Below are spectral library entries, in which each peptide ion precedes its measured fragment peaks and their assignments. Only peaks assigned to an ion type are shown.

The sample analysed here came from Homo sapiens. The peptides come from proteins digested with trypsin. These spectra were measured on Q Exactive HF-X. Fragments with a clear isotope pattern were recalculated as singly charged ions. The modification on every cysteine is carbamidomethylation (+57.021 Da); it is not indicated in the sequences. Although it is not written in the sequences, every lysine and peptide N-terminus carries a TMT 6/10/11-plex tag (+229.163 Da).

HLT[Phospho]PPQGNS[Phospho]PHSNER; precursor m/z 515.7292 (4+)
110.071: 18 <immonium H>, 112.087: 8 <immonium R-NH3>, 175.119: 33 <y1>, 230.171: 100 <intact tag>, 339.235: 13 <a1>
367.230: 74 <b1>, 480.314: 15 <b2>, 505.238: 32 <y4>, 563.352: 84 <b3-H3PO4>, 642.296: 23 <y5>
660.404: 10 <b4-H3PO4>, 739.350: 37 <y6>, 808.370: 17 <y7-H3PO4>, 922.414: 7 <y8-H3PO4>, 979.436: 21 <y9-H3PO4>
1204.548: 23 <y11-H3PO4>, 1301.599: 9 <y12-H3PO4>
How sure: almost certain, 99%

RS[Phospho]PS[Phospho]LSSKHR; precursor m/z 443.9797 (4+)
110.071: 60 <immonium H>, 112.087: 18 <immonium R-NH3>, 157.109: 9 <y1-H2O>, 158.093: 16 <y1-NH3>, 175.119: 91 <y1>
193.640: 42 <b1++>, 228.151: 87 <b2-H3PO4++>, 230.171: 100 <intact tag>, 525.276: 71 <a2>, 553.271: 44 <b2>
719.345: 16 <b4-H3PO4>, 843.502: 39 <y5>, 956.588: 20 <y6>, 1025.608: 34 <y7-H3PO4>, 1122.661: 38 <y8-H3PO4>
How sure: almost certain, 99%

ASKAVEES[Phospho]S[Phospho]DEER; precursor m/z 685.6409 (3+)
102.055: 14 <immonium E>, 112.087: 17 <immonium R-NH3>, 158.093: 17 <y1-NH3>, 175.119: 86 <y1>, 230.171: 100 <intact tag>
273.213: 11 <a1>, 301.208: 15 <b1>, 304.163: 85 <y2>, 415.194: 14 <y3-H2O>, 433.205: 58 <y3>
548.233: 9 <y4>, 717.504: 11 <a3>, 745.499: 15 <b3>, 788.542: 18 <a4>, 816.537: 40 <b4>
887.610: 24 <a5>, 915.607: 48 <b5>, 1016.654: 14 <a6>, 1044.649: 61 <b6>, 1242.713: 9 <b8-H3PO4>
How sure: almost certain, 99%

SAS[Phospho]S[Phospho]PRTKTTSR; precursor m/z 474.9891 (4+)
112.087: 7 <immonium R-NH3>, 158.093: 3 <y1-NH3>, 175.120: 16 <y1>, 230.171: 29 <intact tag>, 317.203: 5 <b1>
388.240: 6 <b2>, 457.262: 2 <b3-H3PO4>, 464.247: 2 <y4>, 821.507: 5 <y5>, 904.543: 3 <y6-H2O>
922.555: 21 <y6>, 1061.630: 9 <y7-NH3>, 1158.683: 11 <y8-NH3>, 1175.709: 100 <y8>
How sure: almost certain, 98%